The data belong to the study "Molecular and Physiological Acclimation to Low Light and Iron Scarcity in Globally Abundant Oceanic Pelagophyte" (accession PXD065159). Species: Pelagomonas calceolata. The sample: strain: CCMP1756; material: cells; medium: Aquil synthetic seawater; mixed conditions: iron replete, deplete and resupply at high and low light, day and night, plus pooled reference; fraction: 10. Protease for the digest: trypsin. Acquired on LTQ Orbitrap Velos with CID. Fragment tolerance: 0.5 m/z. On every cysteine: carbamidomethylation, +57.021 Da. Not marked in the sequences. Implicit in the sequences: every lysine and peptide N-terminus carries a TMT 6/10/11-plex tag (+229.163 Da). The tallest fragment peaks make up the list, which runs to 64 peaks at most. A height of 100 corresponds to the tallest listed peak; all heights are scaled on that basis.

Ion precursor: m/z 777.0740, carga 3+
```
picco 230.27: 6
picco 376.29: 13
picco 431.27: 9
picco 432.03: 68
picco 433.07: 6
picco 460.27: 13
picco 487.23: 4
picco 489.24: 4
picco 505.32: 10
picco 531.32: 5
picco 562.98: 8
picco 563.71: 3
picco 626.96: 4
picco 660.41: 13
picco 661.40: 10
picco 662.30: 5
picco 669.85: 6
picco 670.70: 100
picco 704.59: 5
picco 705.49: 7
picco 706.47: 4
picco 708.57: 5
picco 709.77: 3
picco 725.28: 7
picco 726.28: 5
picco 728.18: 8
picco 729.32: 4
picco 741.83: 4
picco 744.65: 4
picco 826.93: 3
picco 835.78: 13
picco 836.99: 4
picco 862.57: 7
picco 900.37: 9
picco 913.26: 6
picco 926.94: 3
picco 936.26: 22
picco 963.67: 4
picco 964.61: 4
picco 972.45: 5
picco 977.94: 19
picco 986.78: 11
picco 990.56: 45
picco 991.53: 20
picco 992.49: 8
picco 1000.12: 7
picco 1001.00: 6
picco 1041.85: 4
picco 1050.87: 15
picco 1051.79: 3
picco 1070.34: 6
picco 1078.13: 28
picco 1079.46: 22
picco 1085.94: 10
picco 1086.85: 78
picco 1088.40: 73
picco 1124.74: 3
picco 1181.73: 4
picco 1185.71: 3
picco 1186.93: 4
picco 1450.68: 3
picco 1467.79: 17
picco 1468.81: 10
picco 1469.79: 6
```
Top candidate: TEAENTDSQFDKEK
Certainty: high, 99%
Formula: C91[13C]12H164N21[15N]3O36 | Precursor mass error: -2.2 ppm | Explained intensity: 48% | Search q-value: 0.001 | Order not fixed by the main ion series: N5-T6, F10-D11
Assignments: y1 +K (376.29) | y2 +E (505.32) | y3 +K (862.57) | y3++ (432.03) | y5 +FD (1124.74) | y5++ (562.98) | y6++ +Q (626.96) | y7++ +S (670.70) | y8++ +D (728.18) | y10++ +NT (835.78) | y11++ +E (900.37) | y13++ +EA (1000.12) | b2 +TE (460.27) | b3 +A (531.32) | b4 +E (660.41) | b7 +NTD (990.56) | b11 (1467.79) | b12++ +K (913.26) | b13++ +E (977.94) | b11-NH3 (1450.68) | b7 isotope (991.53) | b11 isotope (1468.81)